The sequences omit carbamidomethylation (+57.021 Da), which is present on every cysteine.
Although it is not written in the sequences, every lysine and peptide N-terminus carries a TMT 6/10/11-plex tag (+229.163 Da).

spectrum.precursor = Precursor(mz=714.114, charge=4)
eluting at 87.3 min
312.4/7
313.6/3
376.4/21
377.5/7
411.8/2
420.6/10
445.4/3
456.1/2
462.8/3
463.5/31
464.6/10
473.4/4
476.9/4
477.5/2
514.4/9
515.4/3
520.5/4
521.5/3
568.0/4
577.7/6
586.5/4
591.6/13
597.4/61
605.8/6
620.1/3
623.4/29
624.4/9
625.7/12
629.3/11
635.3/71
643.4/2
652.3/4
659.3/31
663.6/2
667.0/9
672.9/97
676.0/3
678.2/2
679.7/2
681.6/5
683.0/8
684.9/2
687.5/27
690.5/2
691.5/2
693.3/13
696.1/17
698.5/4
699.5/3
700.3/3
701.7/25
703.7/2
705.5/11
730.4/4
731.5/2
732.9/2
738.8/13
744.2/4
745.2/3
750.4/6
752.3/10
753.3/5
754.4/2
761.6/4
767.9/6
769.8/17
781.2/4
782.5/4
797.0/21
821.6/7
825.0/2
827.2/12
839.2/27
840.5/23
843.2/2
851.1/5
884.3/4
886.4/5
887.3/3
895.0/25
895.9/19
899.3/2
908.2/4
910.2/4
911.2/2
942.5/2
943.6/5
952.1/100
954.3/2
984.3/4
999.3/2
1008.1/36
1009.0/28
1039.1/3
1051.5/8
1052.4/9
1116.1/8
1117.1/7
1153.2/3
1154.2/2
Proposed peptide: QYMEEENYDKIISECSK [very high]
Elemental formula: C115[13C]12H200N25[15N]3O41S2; Explained intensity: 27%; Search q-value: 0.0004; Source protein: Mitochondrial import receptor subunit TOM70 (TOMM70, O94826); Measured neutral mass: 2852.427 Da; Residues the ladder does not order: Q1-M3, E4-Y8, D9-K10
Annotation:
635.3  b3-NH3
1008.1  b12++
463.5  y2
623.4  y3
839.2  y5
895.0  b10++
376.4  y1
769.8  y9++
464.6  y2 13C
752.3  y4
377.5  y1 13C
753.3  y4 13C
652.3  b3
445.4  y2-H2O

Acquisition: The sample analysed here came from Homo sapiens. Experimental condition: run type: fraction series; material: hiPSC-derived pancreatic endocrine cells and adult pancreatic islets (mixed in TMT pool); extract: basic pH reversed-phase peptide fraction. Protease: trypsin. Spectra were recorded on Orbitrap Fusion using CID fragmentation. Expect fragment mass errors of up to 0.5 m/z.